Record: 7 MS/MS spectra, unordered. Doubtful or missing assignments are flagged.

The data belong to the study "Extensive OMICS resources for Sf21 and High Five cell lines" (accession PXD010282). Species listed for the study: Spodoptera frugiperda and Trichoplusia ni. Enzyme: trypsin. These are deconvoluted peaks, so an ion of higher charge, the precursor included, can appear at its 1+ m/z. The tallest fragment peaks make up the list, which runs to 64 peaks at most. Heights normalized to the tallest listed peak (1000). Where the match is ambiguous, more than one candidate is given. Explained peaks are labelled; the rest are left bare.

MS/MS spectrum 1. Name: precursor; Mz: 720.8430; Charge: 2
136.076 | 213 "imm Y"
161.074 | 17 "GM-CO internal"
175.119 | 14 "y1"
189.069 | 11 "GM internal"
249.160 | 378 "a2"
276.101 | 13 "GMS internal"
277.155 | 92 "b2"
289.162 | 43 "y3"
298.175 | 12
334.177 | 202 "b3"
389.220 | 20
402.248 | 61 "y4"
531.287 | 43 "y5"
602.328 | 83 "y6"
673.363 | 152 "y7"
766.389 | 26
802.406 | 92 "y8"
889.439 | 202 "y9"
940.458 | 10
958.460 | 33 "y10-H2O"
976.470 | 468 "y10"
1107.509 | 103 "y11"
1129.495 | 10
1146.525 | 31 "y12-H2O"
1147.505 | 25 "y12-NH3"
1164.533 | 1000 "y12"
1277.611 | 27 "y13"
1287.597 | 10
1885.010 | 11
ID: YIGMSSEAAELGGR, probability 99%

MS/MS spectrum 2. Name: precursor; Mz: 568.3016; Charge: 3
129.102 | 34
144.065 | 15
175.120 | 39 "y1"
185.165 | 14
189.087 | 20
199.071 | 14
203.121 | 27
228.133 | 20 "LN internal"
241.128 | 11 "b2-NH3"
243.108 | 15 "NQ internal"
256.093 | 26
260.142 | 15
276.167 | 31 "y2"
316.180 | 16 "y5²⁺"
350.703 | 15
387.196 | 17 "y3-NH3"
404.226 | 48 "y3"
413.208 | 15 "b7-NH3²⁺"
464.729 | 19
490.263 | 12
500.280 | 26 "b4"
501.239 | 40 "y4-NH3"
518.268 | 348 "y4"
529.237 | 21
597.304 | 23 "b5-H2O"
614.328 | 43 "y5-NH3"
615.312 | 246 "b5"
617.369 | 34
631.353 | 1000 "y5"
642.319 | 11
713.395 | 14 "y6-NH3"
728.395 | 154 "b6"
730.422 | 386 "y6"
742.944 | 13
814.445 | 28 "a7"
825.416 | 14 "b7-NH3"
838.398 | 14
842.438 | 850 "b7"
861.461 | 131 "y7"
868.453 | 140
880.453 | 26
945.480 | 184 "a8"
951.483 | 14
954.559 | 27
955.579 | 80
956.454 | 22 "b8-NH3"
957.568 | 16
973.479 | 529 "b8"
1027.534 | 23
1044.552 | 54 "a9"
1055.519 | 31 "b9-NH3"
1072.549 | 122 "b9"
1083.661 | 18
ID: TRLEDLNMVLNQTR, probability 99%

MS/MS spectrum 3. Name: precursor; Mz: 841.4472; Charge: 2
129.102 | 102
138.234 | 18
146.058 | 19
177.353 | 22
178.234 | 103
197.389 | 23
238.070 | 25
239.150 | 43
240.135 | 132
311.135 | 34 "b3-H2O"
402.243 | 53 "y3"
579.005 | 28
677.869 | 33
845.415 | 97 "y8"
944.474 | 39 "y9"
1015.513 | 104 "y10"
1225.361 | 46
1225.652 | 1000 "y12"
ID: EAQKPIAVAGAEDNRL, probability 90%

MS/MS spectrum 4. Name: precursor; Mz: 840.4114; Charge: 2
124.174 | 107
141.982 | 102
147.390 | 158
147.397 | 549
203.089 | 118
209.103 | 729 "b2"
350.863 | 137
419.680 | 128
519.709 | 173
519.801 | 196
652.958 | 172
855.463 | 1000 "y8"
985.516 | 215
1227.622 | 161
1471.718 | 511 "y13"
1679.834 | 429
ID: AHNMELEPTPGNTLR, probability 60%

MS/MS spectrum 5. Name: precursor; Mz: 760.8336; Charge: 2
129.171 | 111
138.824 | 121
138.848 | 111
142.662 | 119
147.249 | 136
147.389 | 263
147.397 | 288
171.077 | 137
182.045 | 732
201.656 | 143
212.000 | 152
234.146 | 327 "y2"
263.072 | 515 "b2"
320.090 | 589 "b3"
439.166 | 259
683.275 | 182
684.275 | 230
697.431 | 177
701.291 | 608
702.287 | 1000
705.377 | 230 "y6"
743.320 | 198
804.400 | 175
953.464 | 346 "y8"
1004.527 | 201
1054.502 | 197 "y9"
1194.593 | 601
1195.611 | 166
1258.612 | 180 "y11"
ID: DM(+15.99)GFTTM(+15.99)TEIQSK, probability 99%

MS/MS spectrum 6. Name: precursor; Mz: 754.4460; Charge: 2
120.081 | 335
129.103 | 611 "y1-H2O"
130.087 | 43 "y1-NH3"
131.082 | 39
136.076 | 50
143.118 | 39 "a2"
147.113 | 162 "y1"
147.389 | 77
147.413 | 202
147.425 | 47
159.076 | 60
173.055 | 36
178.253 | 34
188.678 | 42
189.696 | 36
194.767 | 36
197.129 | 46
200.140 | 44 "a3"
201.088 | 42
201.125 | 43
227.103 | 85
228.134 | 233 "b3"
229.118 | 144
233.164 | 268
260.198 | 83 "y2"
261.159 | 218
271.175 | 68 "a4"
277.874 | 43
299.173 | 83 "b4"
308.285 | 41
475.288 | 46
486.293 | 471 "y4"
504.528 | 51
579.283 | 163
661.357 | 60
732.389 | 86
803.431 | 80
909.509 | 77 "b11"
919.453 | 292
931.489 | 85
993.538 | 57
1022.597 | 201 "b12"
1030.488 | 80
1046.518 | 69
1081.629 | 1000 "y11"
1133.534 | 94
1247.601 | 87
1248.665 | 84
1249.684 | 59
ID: GLGAKPSAVGALPEIK, probability 90%

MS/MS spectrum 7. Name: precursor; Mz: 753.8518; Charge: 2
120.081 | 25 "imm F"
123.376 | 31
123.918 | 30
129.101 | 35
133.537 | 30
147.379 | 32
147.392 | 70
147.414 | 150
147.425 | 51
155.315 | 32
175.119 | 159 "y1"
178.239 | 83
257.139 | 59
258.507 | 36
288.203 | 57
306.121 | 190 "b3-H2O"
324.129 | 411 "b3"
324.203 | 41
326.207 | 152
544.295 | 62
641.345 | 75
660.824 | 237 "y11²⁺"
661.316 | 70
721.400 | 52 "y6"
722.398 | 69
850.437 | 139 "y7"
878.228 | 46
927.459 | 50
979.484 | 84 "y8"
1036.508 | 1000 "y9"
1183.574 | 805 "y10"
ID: GEHFGEEFTAINR, probability 99%